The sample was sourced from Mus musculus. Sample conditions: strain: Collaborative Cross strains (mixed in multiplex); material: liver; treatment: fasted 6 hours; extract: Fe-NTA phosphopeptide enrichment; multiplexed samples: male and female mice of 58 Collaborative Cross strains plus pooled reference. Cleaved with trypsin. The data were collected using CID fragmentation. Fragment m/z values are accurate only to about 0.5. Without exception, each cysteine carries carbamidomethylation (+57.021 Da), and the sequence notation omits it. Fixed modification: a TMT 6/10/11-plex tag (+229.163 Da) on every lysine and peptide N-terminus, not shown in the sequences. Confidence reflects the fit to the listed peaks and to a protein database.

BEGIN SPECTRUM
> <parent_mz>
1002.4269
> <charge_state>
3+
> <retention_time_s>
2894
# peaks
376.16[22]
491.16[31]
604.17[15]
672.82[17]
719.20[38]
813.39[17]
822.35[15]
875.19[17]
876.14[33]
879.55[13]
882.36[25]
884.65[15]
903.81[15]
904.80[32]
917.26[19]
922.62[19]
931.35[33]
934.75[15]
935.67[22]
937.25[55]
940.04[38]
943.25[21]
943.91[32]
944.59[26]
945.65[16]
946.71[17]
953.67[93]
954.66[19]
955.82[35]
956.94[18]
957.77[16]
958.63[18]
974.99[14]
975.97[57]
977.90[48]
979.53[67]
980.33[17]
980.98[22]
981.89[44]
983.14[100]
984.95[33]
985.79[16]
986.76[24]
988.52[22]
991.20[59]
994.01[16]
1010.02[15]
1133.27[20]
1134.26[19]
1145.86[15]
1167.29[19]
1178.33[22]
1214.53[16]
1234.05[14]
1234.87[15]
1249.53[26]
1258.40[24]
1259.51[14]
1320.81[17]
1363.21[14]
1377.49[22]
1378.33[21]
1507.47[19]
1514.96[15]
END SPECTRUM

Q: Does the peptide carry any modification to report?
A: No modification to report.

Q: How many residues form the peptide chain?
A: 20 amino acid residues.

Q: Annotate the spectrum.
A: 376.16 is y1 +K | 491.16 is y2 +D | 604.17 is y3 +L | 719.20 is y4 +D | 882.36 is y5 +Y | 879.55 is y12 2+ | 937.25 is y13 2+ +D | 875.19 is b5 | 1133.27 is b7 +EE | 1377.49 is b9 +DE | 876.14 is b12 2+ +EDE | 940.04 is b13 2+ +E | 1258.40 is b18 2+ | 931.35 is b13-H2O 2+ | 1378.33 is b9 M+1

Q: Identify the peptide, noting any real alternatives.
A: EEEEEEEDEEDEEEDYDLDK - 90%

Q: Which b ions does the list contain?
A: b5, b7, b9, b12, b13 and b18.

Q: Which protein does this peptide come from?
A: Amyloid beta precursor like protein 2 (Aplp2, Q06335), residues 218 to 237 (shared; other genes: 1).

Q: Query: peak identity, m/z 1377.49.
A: Identity of m/z 1377.49: b9 - the first 9 residues (EEEEEEEDE), charge 1+.